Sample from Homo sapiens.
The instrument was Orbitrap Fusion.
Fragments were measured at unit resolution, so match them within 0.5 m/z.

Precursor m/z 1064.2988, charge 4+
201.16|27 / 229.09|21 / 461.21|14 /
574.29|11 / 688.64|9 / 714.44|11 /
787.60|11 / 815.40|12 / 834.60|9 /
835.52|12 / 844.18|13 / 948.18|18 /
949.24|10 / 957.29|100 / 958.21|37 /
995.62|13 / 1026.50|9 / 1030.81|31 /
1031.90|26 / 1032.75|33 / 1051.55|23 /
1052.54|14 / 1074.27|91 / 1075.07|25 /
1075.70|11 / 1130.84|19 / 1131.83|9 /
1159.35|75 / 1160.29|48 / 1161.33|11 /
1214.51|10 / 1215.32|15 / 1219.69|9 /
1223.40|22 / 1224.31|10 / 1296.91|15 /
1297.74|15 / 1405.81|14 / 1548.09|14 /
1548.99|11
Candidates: no confident match
Precursor neutral mass: 4253.166 Da